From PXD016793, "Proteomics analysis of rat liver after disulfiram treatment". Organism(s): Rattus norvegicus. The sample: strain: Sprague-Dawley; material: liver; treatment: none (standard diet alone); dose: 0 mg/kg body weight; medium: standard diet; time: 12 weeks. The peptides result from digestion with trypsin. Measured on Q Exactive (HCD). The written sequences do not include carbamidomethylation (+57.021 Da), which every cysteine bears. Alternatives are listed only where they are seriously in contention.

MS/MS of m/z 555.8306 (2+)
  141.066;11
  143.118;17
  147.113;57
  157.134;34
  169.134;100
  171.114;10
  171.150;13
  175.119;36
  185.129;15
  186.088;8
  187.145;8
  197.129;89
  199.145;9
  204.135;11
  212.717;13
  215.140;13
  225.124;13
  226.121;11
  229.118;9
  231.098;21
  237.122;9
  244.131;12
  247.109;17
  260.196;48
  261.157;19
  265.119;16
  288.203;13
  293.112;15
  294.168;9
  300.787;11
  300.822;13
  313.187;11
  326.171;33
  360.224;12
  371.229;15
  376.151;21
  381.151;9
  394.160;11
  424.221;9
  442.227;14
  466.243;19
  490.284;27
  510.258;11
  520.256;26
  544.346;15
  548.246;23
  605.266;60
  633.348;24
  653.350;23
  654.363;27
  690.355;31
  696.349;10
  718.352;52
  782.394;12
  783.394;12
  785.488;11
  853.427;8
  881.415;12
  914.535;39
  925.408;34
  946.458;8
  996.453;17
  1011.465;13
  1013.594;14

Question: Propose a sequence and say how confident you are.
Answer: PVEIQALVNK (99%)

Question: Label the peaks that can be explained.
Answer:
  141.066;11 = ?
  143.118;17 = ?
  147.113;57 = y1
  157.134;34 = ?
  169.134;100 = a2
  171.114;10 = ?
  171.150;13 = ?
  175.119;36 = ?
  185.129;15 = ?
  186.088;8 = ?
  187.145;8 = ?
  197.129;89 = b2
  199.145;9 = ?
  204.135;11 = ?
  212.717;13 = ?
  215.140;13 = ?
  225.124;13 = ?
  226.121;11 = ?
  229.118;9 = ?
  231.098;21 = ?
  237.122;9 = ?
  244.131;12 = y2-NH3
  247.109;17 = ?
  260.196;48 = ?
  261.157;19 = y2
  265.119;16 = ?
  288.203;13 = ?
  293.112;15 = ?
  294.168;9 = ?
  300.787;11 = ?
  300.822;13 = ?
  313.187;11 = internal IQA
  326.171;33 = b3
  360.224;12 = y3
  371.229;15 = ?
  376.151;21 = ?
  381.151;9 = ?
  394.160;11 = ?
  424.221;9 = ?
  442.227;14 = internal EIQA
  466.243;19 = ?
  490.284;27 = ?
  510.258;11 = ?
  520.256;26 = ?
  544.346;15 = y5
  548.246;23 = ?
  605.266;60 = ?
  633.348;24 = ?
  653.350;23 = ?
  654.363;27 = ?
  690.355;31 = ?
  696.349;10 = ?
  718.352;52 = ?
  782.394;12 = ?
  783.394;12 = ?
  785.488;11 = y7
  853.427;8 = ?
  881.415;12 = ?
  914.535;39 = y8
  925.408;34 = ?
  946.458;8 = ?
  996.453;17 = ?
  1011.465;13 = ?
  1013.594;14 = y9

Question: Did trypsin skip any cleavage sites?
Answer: The peptide contains none.

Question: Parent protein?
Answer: LYR motif containing 4 (Lyrm4, A0ABK0LUW2), residues 49 to 58.

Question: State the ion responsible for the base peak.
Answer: Peak m/z 169.134 -> a2: the first 2 residues (PV), charge 1+, minus CO.